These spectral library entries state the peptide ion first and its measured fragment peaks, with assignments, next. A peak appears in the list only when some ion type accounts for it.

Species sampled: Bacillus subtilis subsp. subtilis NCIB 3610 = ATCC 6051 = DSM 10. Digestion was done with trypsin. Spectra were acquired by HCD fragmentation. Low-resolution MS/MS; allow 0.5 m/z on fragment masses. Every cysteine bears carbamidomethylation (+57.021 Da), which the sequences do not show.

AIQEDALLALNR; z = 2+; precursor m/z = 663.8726
272.2 134 y2-17
289.1 240 y2
313.1 347 b3
385.3 134 y3-17
402.2 460 y3
443.2 230 y8^2
473.2 904 y4
474.2 194 y4 iso1
557.2 129 b5
562.9 999 y10-18^2
586.3 933 y5
587.2 259 y5 iso1
699.4 499 y6
700.4 131 y6 iso1
885.4 627 y8
886.4 187 y8 iso1
1014.5 867 y9
1015.7 320 y9 iso1
1125.6 205 y10-17
1142.5 547 y10
Confidence in the match: 99%

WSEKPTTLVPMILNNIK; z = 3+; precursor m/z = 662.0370
243.1 76 y2-17
274.1 54 b2
374.2 82 y3
385.0 82 b3-18
472.1 999 b8^2 or y8^2
488.3 105 y4
512.9 159 b9-18^2 or y9-17^2
531.2 120 b4
601.3 259 y5
602.2 129 y5 iso1
714.3 297 y6
812.4 92 b7-18
830.4 144 b7
831.5 77 b7 iso1
845.4 210 y7
846.5 98 y7 iso1
942.5 547 y8
943.4 702 b8
944.5 330 b8 iso1
1042.5 137 b9
Confidence in the match: 99%

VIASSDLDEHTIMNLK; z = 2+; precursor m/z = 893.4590
213.1 999 b2
260.1 374 y2
284.2 501 b3
371.1 129 b4
374.2 390 y3
458.1 105 b5
505.2 587 y4
573.3 211 b6
574.2 106 b6 iso1
618.3 174 y5
719.2 316 y6
752.0 463 y13^2
787.6 704 y14^2
856.3 267 y7
857.4 161 y7 iso1
884.6 242 precursor-18^2
985.5 244 y8
1100.5 396 y9
1101.6 133 y9 iso1
1168.6 121 b11
Confidence in the match: 99%

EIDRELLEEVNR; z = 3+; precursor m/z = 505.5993
215.1 308 a2
225.1 85 b2-18
243.1 129 b2
289.2 286 y2
371.2 130 y3-17 or y6-18^2
388.3 491 y3
389.2 112 y3 iso1
496.2 202 b4-18
514.2 57 b4
517.2 707 y4
518.3 276 y4 iso1
625.3 730 b5-18
626.3 290 b5-18 iso1
637.2 500 y10^2
643.1 217 b5
644.2 86 b5 iso1
646.2 999 y5
647.2 463 y5 iso1
693.5 118 y11^2
756.2 261 b6
759.3 232 y6
760.3 125 y6 iso1
869.4 124 b7
870.5 75 b7 iso1
Confidence in the match: 99%

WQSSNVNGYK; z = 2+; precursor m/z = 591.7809
287.2 71 a2
298.2 491 b2-17
310.2 74 y2
315.2 215 b2
350.1 20 y3-17
367.2 230 y3
368.1 59 y3 iso1
385.1 31 b3-17
402.2 33 b3
464.1 104 y4-17
465.1 21 y4-17 iso1
471.1 31 b4-18
481.2 367 y4
482.3 53 y4 iso1
489.9 134 y9-18^2
580.2 102 y5
581.2 20 y5 iso1
694.3 106 y6
695.3 20 y6 iso1
781.3 196 y7
782.3 66 y7 iso1
851.3 82 y8-17
852.5 22 y8-17 iso1
868.3 999 y8
869.3 352 y8 iso1
979.4 635 y9-17
980.5 248 y9-17 iso1
996.5 176 y9
997.5 61 y9 iso1
Confidence in the match: 98%

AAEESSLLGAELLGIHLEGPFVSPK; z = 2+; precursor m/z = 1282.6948
244.1 866 y2 or a3
331.1 999 y3
401.1 512 b4
412.2 107 y4-18
430.2 165 y4
470.1 252 b5-18
488.2 250 b5
575.0 376 b6
657.3 341 y6-17
658.2 120 y6-17 iso1
660.2 200 a7
670.2 707 b7-18
671.2 248 b7-18 iso1
674.3 341 y6
675.3 153 y6 iso1
688.2 351 b7
689.1 185 b7 iso1
731.3 596 y7
732.2 298 y7 iso1
783.3 203 b8-18
784.2 111 b8-18 iso1
840.4 110 b9-18
858.3 196 b9
860.4 226 y8
929.4 137 b10
973.4 404 y9
974.5 209 y9 iso1
1058.5 357 b11
1059.6 213 b11 iso1
1110.6 729 y10
1171.4 141 b12
Confidence in the match: 90%